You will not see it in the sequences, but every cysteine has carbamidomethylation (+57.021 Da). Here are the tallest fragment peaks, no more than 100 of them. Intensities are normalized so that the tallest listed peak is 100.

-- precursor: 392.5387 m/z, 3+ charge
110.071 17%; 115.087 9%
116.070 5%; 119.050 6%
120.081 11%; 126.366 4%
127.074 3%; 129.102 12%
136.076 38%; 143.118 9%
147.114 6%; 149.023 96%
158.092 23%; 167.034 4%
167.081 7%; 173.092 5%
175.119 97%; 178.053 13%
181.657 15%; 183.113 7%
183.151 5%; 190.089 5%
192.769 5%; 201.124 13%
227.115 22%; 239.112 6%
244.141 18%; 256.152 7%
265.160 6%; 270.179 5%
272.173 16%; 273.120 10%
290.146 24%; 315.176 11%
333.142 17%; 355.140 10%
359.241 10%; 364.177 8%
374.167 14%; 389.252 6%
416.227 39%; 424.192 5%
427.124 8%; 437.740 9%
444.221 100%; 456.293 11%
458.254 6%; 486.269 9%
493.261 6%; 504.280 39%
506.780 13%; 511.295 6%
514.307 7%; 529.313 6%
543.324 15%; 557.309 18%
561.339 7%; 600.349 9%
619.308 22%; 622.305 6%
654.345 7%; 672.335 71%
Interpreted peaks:
y1	175.12
y2	290.15
y4	504.28
y5	619.31
b2	244.14
b3	315.18
b3^2+	158.09
b4	444.22
b5	557.31
b6	672.34
y2-17	273.12
y3-17	374.17
y4-18	486.27
b2-17	227.12
a4	416.23
a5	529.31
Likeliest peptide: SRAELDLTDR
Confidence in the match: confident, 99%
Lower-ranked matches: nothing close
Mods: none
Chemical formula: C47H82N16O19
Theoretical neutral mass: 1174.5942 Da
Bond coverage: 7 of 9
Species: Mycobacterium tuberculosis

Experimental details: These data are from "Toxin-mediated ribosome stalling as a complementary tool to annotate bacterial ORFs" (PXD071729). The sample was taken from Mycobacterium tuberculosis H37Rv. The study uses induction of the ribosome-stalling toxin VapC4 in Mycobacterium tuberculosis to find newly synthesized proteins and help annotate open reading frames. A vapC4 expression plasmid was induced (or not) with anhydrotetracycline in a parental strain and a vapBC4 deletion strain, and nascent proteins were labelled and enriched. Enzyme used for proteolysis: trypsin. The spectra were recorded on Orbitrap Eclipse.